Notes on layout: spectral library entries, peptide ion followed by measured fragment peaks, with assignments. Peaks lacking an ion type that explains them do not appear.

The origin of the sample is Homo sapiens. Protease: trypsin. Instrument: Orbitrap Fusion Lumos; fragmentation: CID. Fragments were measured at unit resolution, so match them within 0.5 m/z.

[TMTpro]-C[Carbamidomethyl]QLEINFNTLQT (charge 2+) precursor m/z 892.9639
343.15 ... 32 = y(3)-18, 462.23 ... 29 = y(4), 723.33 ... 38 = y(6), 835.26 ... 95 = b(4), 837.20 ... 219 = y(7), 883.88 ... 999 = parent-18^2+, 948.50 ... 374 = b(5), 1062.42 ... 97 = b(6),
1063.61 ... 19 = b(6) iso1, 1079.32 ... 28 = y(9), 1209.55 ... 213 = b(7), 1323.54 ... 84 = b(8), 1424.66 ... 123 = b(9), 1519.61 ... 21 = b(10)-18, 1537.68 ... 464 = b(10), 1538.60 ... 98 = b(10) iso1
Probability correct: 0.99

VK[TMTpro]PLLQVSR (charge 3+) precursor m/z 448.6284
175.09 ... 45 = y(1), 262.18 ... 83 = y(2), 315.13 ... 219 = b(3)^2+, 361.13 ... 275 = y(3), 371.71 ... 447 = b(4)^2+, 406.83 ... 999 = y(7)^2+, 428.28 ... 407 = b(5)^2+, 442.64 ... 409 = parent-18^3+,
483.32 ... 41 = b(6)-18^2+, 489.19 ... 675 = y(4), 490.24 ... 98 = y(4) iso1, 492.36 ... 91 = b(6)^2+, 532.23 ... 607 = b(2), 533.36 ... 100 = b(2) iso1, 541.92 ... 102 = b(7)^2+, 602.26 ... 847 = y(5),
603.25 ... 149 = y(5) iso1, 715.36 ... 176 = y(6), 812.38 ... 227 = y(7), 813.40 ... 54 = y(7) iso1
Probability correct: 0.99